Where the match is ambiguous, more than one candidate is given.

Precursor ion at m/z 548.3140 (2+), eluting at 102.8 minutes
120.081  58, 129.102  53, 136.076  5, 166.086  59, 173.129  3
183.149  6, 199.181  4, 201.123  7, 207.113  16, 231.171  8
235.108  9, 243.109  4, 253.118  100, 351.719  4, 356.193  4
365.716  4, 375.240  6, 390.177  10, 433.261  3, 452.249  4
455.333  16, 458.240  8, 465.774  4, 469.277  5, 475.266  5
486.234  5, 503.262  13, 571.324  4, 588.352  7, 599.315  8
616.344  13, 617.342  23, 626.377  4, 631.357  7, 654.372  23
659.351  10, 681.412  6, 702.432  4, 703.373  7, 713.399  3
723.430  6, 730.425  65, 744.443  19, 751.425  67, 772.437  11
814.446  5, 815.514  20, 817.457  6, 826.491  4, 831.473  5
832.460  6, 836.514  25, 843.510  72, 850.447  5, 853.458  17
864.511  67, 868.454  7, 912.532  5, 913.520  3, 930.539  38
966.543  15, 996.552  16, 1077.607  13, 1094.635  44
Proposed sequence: VKFGGQLLSF
Posterior probability: 99%
PTMs: none; Theoretical neutral mass: 1094.6124 Da; Cleavages seen: 7 of 9; Protein: FACT complex subunit SSRP1 (SSRP1, Q08945); Organism: Homo sapiens
Interpreted peaks:
120.081  58 (Imm-F), 129.102  53 (unknown), 136.076  5 (unknown), 166.086  59 (y1), 173.129  3 (internal LS-CO)
183.149  6 (unknown), 199.181  4 (unknown), 201.123  7 (internal LS), 207.113  16 (unknown), 231.171  8 (unknown)
235.108  9 (y2-H2O), 243.109  4 (internal GGQ), 253.118  100 (y2), 351.719  4 (unknown), 356.193  4 (internal GGQL)
365.716  4 (b7(2+)), 375.240  6 (b3), 390.177  10 (internal FGGQ), 433.261  3 (unknown), 452.249  4 (unknown)
455.333  16 (unknown), 458.240  8 (unknown), 465.774  4 (b9(2+)), 469.277  5 (unknown), 475.266  5 (unknown)
486.234  5 (unknown), 503.262  13 (unknown), 571.324  4 (unknown), 588.352  7 (unknown), 599.315  8 (unknown)
616.344  13 (unknown), 617.342  23 (b6), 626.377  4 (unknown), 631.357  7 (unknown), 654.372  23 (unknown)
659.351  10 (unknown), 681.412  6 (unknown), 702.432  4 (a7), 703.373  7 (y7-H2O), 713.399  3 (b7-NH3)
723.430  6 (unknown), 730.425  65 (b7), 744.443  19 (unknown), 751.425  67 (unknown), 772.437  11 (unknown)
814.446  5 (unknown), 815.514  20 (a8), 817.457  6 (unknown), 826.491  4 (unknown), 831.473  5 (unknown)
832.460  6 (unknown), 836.514  25 (unknown), 843.510  72 (b8), 850.447  5 (y8-H2O), 853.458  17 (unknown)
864.511  67 (unknown), 868.454  7 (y8), 912.532  5 (b9-H2O), 913.520  3 (b9-NH3), 930.539  38 (b9)
966.543  15 (unknown), 996.552  16 (y9), 1077.607  13 (unknown), 1094.635  44 (unknown)

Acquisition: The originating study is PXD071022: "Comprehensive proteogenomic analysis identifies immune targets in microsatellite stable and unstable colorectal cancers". Species sampled: Homo sapiens. The sample: material: primary tumor tissue (colon); clinical group: colorectal adenocarcinoma; extract: HLA class I peptides (W6/32 immunoprecipitation). Measurement was carried out with no protease digestion. Analysis was carried out on Orbitrap Ascend.